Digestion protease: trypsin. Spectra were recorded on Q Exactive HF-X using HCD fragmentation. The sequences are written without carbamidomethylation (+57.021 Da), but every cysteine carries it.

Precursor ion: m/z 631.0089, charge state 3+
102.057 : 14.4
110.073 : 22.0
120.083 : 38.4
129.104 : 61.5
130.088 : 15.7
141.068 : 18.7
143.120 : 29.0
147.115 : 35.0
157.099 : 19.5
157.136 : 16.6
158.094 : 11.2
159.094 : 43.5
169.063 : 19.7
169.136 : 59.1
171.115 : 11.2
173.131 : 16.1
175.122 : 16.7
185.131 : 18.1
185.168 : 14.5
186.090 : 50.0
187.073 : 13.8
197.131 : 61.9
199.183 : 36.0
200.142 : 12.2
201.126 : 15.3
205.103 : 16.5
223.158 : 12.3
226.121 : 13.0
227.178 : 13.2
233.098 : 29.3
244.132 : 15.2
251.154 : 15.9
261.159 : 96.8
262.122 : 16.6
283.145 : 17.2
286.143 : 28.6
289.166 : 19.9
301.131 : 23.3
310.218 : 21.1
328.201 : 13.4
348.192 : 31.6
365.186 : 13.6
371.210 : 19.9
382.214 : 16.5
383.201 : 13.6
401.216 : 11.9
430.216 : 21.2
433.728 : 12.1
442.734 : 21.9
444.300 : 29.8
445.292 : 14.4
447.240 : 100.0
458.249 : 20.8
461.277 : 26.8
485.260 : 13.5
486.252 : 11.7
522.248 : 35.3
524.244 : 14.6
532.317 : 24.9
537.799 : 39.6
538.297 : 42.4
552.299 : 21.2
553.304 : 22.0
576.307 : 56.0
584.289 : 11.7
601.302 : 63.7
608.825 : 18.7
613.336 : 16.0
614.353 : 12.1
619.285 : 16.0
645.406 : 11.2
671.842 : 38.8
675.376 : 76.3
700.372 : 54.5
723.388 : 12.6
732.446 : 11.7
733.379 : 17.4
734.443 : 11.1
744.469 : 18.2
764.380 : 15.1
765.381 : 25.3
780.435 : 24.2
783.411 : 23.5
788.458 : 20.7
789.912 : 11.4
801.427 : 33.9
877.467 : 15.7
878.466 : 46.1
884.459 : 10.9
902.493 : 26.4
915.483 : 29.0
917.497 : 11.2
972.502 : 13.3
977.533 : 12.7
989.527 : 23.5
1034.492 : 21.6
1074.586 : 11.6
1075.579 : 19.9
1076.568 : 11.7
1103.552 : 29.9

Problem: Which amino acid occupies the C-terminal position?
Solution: K = lysine.

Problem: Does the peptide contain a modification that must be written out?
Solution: No, there is none to report.

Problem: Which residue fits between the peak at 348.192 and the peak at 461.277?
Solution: The spacing comes out at 113.085. That corresponds to leucine or isoleucine (L/I), residue mass 113.084.

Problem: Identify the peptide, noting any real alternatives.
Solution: TRDIDVTTSNLVDISNK
Confidence in the match: 0.99

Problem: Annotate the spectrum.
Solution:
  129.10 y1-H2O
  130.09 y1-NH3
  147.12 y1
  244.13 y2-NH3
  261.16 y2
  348.19 y3
  401.22 b7(2+)
  442.73 b8-H2O(2+)
  461.28 y4
  486.25 b9-H2O(2+)
  576.31 y5
  601.30 b5
  608.83 b11(2+)
  675.38 y6
  700.37 b6
  783.41 b7-H2O
  788.46 y7
  801.43 b7
  884.46 b8-H2O
  1103.55 b10
Likely also present: ANPVILEPMM(+15.99)K (2+), giving b2 186.09, b3 283.15, b4 382.21, y4 522.25, y6 764.38, y7 877.47